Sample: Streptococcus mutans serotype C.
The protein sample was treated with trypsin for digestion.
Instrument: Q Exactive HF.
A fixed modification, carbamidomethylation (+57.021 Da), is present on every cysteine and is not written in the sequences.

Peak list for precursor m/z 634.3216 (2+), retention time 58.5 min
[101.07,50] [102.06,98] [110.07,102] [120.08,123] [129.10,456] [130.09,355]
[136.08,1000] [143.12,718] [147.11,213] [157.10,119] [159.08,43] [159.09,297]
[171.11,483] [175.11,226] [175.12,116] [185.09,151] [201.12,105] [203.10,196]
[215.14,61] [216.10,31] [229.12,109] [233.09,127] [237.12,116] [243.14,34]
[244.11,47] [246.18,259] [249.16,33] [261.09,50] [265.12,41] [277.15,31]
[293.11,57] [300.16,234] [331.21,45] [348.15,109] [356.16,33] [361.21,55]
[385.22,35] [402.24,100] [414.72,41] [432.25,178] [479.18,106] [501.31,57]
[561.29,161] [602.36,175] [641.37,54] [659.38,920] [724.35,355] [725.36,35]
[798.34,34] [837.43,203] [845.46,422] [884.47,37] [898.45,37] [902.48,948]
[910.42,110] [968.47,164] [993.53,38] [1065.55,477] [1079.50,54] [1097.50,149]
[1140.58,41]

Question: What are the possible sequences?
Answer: AVEMLYEADVK
Assignment confidence: 0.90

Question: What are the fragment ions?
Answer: immonium Y 136.08, a2+ 143.12, b2+ 171.11, y1-H2O+ 129.10, y1-NH3+ 130.09, y6+ 724.35, y2+ 246.18, b3+ 300.16, y1+ 147.11, y7+ 837.43, y4+ 432.25, y8+ 968.47, y5+ 561.29, y9+ 1097.50, int. EM-CO 233.09, int. VE 229.12, int. YEAD 479.18, int. VE-CO 201.12, immonium E 102.06, int. YE 293.11, y3+ 361.21, y9-H2O+ 1079.50, int. EM 261.09, int. YE-CO 265.12, int. LY-CO 249.16, int. LY 277.15
Likely interfering peptide: TTYGWGTVAGVR, 2+, precursor 634.33. Ions: y1+ 175.12, b2+ 203.10, y3+ 331.21, y4+ 402.24, y5+ 501.31, y6+ 602.36, y7+ 659.38, y8+ 845.46, y9+ 902.48, y10+ 1065.55